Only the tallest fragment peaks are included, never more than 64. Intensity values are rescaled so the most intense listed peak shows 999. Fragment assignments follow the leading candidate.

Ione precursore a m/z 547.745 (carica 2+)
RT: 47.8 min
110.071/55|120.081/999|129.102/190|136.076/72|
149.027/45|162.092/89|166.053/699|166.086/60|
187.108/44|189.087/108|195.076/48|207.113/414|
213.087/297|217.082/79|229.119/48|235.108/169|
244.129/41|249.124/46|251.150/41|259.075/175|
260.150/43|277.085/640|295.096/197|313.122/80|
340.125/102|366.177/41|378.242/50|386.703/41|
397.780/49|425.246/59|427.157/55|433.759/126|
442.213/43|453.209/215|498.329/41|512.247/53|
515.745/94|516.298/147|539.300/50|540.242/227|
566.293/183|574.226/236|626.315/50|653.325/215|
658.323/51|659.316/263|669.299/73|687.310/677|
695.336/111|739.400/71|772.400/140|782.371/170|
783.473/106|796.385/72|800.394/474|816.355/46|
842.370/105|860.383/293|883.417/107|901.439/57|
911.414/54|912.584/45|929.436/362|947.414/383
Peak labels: 120.081: imm(F) | 166.053: y(1) | 687.310: b(6) | 277.085: y(2)-H2O | 800.394: b(7) | 207.113: a(2) | 947.414: y(8) | 929.436: b(8) | 860.383: y(7) | 659.316: a(6) | 574.226: b(5) | 453.209: int(SDHL) | 295.096: y(2) | 235.108: b(2) | 772.400: a(7) | 883.417: y(8)-CH4SO | 842.370: y(7)-H2O | 340.125: int(SDH) | 515.745: precursor-CH4SO^2 | 669.299: b(6)-H2O | 796.385: y(7)-CH4SO | 901.439: a(8) | 110.071: imm(H) | 427.157: int(SSDH) | 658.323: y(5) | 366.177: int(DHL) | 251.150: int(HL)
Likeliest peptide: FSSDHLIEM(+15.99) [0.99]
From protein: Unconventional myosin-Ib (MYO1B, O43795)
Location: 1065-1073
Precursor neutral mass: 1093.475 Da
Stretches of unproven order: S3-D4

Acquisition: Taxon: Homo sapiens. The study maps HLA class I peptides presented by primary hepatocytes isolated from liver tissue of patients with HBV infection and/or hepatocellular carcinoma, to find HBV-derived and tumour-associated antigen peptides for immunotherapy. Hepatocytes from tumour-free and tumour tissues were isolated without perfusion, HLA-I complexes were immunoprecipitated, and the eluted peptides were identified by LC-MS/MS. Sample details: extract: HLA-I bound peptides (immunoprecipitation). Take into account that no protease digestion was applied to these peptides. Peptides were fragmented with HCD and the spectra were recorded on Orbitrap Fusion Lumos.